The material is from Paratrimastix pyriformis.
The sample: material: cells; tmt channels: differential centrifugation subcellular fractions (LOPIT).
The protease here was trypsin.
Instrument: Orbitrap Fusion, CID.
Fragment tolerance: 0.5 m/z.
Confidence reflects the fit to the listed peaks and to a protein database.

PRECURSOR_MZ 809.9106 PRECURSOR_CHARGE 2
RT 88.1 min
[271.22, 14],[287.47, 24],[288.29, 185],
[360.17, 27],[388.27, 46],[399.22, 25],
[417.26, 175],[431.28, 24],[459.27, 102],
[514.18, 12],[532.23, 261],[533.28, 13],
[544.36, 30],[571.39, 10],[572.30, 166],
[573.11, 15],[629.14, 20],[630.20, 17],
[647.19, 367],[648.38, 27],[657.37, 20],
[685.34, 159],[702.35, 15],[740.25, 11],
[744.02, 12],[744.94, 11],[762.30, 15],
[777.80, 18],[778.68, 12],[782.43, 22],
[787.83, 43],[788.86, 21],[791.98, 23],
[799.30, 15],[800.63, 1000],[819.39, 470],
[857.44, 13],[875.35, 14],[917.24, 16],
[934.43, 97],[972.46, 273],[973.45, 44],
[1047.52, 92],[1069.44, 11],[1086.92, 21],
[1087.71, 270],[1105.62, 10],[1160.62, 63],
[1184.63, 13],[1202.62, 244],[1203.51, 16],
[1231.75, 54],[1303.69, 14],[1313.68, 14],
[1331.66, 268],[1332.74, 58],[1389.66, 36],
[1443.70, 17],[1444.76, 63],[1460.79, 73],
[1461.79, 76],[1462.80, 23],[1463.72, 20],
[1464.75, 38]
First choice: [TMT6plex]-GTALLDGDDDEIR - 0.99
Modifications: a TMT 6/10/11-plex tag on the N-terminus; Formula: C64[13C]4H112N17[15N]O27; Calculated monoisotopic mass: 1617.8049 Da; Precursor error: +1.1 ppm; Bond coverage: 10 of 12
Peaks accounted for:
[271.22, 14] unknown,[287.47, 24] unknown,[288.29, 185] y_2,
[360.17, 27] a_2,[388.27, 46] b_2,[399.22, 25] y_3-18,
[417.26, 175] y_3,[431.28, 24] a_3,[459.27, 102] b_3,
[514.18, 12] unknown,[532.23, 261] y_4,[533.28, 13] y_4 isotope,
[544.36, 30] a_4,[571.39, 10] unknown,[572.30, 166] unknown,
[573.11, 15] unknown,[629.14, 20] unknown,[630.20, 17] unknown,
[647.19, 367] y_5,[648.38, 27] y_5 isotope,[657.37, 20] unknown,
[685.34, 159] b_5,[702.35, 15] unknown,[740.25, 11] unknown,
[744.02, 12] unknown,[744.94, 11] unknown,[762.30, 15] unknown,
[777.80, 18] unknown,[778.68, 12] unknown,[782.43, 22] b_6-18,
[787.83, 43] unknown,[788.86, 21] unknown,[791.98, 23] unknown,
[799.30, 15] unknown,[800.63, 1000] unknown,[819.39, 470] y_7,
[857.44, 13] unknown,[875.35, 14] unknown,[917.24, 16] unknown,
[934.43, 97] y_8,[972.46, 273] b_8,[973.45, 44] b_8 isotope,
[1047.52, 92] y_9,[1069.44, 11] unknown,[1086.92, 21] unknown,
[1087.71, 270] b_9,[1105.62, 10] unknown,[1160.62, 63] y_10,
[1184.63, 13] b_10-18,[1202.62, 244] b_10,[1203.51, 16] b_10 isotope,
[1231.75, 54] y_11,[1303.69, 14] unknown,[1313.68, 14] b_11-18,
[1331.66, 268] b_11,[1332.74, 58] unknown,[1389.66, 36] unknown,
[1443.70, 17] unknown,[1444.76, 63] b_12,[1460.79, 73] unknown,
[1461.79, 76] unknown,[1462.80, 23] unknown,[1463.72, 20] unknown,
[1464.75, 38] unknown